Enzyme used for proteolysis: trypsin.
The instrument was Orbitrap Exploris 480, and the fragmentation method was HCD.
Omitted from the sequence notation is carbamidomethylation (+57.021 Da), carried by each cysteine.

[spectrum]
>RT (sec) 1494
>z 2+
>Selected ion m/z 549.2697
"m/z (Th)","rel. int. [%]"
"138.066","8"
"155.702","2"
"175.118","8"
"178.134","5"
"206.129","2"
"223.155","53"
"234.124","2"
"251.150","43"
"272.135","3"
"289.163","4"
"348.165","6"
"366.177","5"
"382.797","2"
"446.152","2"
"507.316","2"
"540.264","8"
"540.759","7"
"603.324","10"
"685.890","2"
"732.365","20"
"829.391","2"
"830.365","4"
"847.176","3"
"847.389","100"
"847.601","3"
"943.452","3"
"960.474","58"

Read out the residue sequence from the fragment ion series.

Precursor at m/z 549.2697 and 2+, hence neutral mass 1096.525 Da.

y ladder, starting at 19.018 for water plus a proton, read from the C-terminus:
y1 175.118: +156.100 = R
y2 289.163: +114.045 = N
y? 603.324: +314.161 = perhaps K + W (order unknown)
y? 732.365: +129.041 = E
y? 847.389: +115.024 = D
y? 960.474: +113.085 = L/I
The gap from the last y ion to the whole peptide (MH+) is 137.06, which corresponds to H

b ions: N-terminus first, starting mass one proton (1.007):
b2 251.150: +250.143 = perhaps H + L/I (order unknown)
b3 366.177: +115.027 = D

Partial sequence: HLDE<gap 314.161>NR. Mass does not tell L from I, so L stands for either.

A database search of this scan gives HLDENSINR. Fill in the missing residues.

314.161 = NSI (calculated 314.159)
Total: 1096.526 Da calculated, 1096.525 Da from the precursor.

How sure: confident, 99%
Identified fragments: 175.118 -> y1+ | 223.155 -> a2+ | 251.150 -> b2+ | 272.135 -> y2-NH3+ | 289.163 -> y2+ | 348.165 -> b3-H2O+ | 366.177 -> b3+ | 446.152 -> int. DENS | 540.264 -> p-H2O++ | 540.759 -> p-NH3++ | 603.324 -> y5+ | 732.365 -> y6+ | 830.365 -> y7-NH3+ | 847.389 -> y7+ | 943.452 -> y8-NH3+ | 960.474 -> y8+